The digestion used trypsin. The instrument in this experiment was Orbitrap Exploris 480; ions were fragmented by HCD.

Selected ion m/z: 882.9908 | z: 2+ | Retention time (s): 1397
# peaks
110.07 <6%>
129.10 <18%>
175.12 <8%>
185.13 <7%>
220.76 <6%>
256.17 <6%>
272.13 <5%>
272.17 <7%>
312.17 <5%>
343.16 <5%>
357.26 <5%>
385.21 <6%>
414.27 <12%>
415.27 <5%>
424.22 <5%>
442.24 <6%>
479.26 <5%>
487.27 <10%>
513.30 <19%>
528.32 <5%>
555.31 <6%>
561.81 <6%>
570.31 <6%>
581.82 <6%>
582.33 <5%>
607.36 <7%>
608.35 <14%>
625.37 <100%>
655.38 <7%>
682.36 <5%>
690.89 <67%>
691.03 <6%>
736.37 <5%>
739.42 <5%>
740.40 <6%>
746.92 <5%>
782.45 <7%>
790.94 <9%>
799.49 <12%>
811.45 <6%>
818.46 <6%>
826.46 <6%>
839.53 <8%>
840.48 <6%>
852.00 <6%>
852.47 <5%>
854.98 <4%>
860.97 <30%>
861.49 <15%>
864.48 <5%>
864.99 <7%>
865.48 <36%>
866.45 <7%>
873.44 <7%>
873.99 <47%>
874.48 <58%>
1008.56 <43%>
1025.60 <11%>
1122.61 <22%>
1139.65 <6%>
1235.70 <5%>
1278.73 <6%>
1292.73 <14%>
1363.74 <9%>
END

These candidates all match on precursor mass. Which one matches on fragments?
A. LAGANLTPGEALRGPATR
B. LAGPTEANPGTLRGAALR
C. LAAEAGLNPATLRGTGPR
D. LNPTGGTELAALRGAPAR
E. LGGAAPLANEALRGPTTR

Which one? C, LAAEAGLNPATLRGTGPR.

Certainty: 99%
Peak identities: 175.12 y1 | 185.13 b2 | 256.17 b3 | 272.13 internal AAE | 272.17 y2 | 312.17 y3-NH3 | 385.21 b4 | 487.27 y5 | 513.30 y10 2+ | 561.81 y11-NH3 2+ | 570.31 y11 2+ | 608.35 b7-H2O | 625.37 y6-H2O | 655.38 y13 2+ | 682.36 y14-NH3 2+ | 690.89 y14 2+ | 739.42 y7-NH3 | 740.40 b8 | 746.92 y15-NH3 2+ | 790.94 y16 2+ | 826.46 y17 2+ | 840.48 y8-NH3 | 873.99 precursor-H2O 2+ | 874.48 precursor-NH3 2+ | 1008.56 y10-NH3 | 1025.60 y10 | 1122.61 b12 | 1139.65 y11 | 1235.70 y12-NH3 | 1278.73 b13 | 1292.73 y13-NH3 | 1363.74 y14-NH3